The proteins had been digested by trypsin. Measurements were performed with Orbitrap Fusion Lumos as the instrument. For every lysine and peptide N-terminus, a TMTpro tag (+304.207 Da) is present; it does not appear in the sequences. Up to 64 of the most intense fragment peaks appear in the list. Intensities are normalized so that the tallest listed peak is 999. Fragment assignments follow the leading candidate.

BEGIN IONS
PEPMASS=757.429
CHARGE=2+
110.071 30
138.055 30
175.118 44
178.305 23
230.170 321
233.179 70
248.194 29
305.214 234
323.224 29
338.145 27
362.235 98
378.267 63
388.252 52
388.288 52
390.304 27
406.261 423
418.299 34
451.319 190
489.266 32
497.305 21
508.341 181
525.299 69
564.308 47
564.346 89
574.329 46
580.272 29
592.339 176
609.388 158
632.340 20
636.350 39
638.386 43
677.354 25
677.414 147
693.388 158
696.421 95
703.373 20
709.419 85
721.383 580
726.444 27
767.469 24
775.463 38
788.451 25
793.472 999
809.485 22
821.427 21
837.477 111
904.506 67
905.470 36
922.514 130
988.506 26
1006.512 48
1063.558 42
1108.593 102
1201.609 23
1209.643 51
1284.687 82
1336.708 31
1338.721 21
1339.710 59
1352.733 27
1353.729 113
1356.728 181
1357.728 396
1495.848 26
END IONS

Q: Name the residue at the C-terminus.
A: Lysine, K.

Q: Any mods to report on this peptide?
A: No, there is none to report.

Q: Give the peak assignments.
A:
- 451.319: y1 +K
- 508.341: y2 +G
- 609.388: y3 +T
- 696.421: y4 +S
- 793.472: y5 +P
- 922.514: y6 +E
- 1108.593: y7 +W
- 406.261: b1 +T
- 592.339: b2 +W
- 721.383: b3 +E
- 905.470: b5 +PS
- 1006.512: b6 +T
- 775.463: y5-H2O
- 904.506: y6-H2O
- 574.329: b2-H2O
- 703.373: b3-H2O
- 988.506: b6-H2O
- 378.267: a1
- 564.346: a2
- 693.388: a3
- 305.214: tag ion

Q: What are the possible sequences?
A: TWEPSTGK (confidence 99%)

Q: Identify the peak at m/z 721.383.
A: At m/z 721.383 the ion is b3, which denotes the first 3 residues (TWE), charge 1+.

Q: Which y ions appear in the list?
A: y1, y2, y3, y4, y5, y6 and y7.

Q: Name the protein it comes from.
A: Ig alpha chain C region (P01878), residues 152 to 159; number of other genes with the same peptide: 5.

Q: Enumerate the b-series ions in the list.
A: b1, b2, b3, b5 and b6.